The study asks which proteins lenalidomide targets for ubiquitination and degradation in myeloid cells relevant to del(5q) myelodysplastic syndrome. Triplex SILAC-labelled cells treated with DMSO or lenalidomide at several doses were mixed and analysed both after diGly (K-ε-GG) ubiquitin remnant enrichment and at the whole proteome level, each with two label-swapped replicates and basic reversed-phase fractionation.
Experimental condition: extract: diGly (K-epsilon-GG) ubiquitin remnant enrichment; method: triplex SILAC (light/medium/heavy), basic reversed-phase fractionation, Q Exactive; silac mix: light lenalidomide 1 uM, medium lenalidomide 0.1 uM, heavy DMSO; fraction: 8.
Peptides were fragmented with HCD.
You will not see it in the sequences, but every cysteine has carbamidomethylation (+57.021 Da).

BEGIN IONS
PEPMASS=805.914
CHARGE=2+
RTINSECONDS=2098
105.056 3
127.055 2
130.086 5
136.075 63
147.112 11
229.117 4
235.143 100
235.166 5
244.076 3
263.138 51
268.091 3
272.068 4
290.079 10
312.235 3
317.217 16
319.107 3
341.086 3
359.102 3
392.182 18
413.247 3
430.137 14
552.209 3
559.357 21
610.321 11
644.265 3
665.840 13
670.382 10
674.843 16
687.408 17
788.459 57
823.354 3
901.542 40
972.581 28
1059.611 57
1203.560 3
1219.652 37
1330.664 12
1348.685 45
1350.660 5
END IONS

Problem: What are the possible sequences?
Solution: {"YVECSALTQKGLKN": "almost certain"}

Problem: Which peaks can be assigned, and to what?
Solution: [(136.075, "immonium Y"), (229.117, "internal VE"), (235.143, "a2"), (263.138, "b2"), (272.068, "internal EC-H2O"), (290.079, "internal EC"), (319.107, "internal CSA"), (392.182, "b3"), (413.247, "y4-H2O"), (552.209, "b4"), (559.357, "y5"), (610.321, "y11^2"), (665.840, "y12-H2O^2"), (670.382, "y6-NH3"), (674.843, "y12^2"), (687.408, "y6"), (788.459, "y7"), (823.354, "b7"), (901.542, "y8"), (972.581, "y9"), (1059.611, "y10"), (1219.652, "y11"), (1330.664, "y12-H2O"), (1348.685, "y12"), (1350.660, "b12")]

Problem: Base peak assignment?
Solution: The annotation at m/z 235.143 is a2, which stands for the first 2 residues (YV), charge 1+, minus CO.

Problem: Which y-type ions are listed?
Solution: y5, y6, y7, y8, y9, y10, y11 and y12.

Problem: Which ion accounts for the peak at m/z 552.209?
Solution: m/z: 552.209 | Ion: b4 | Description: the first 4 residues (YVEC), charge 1+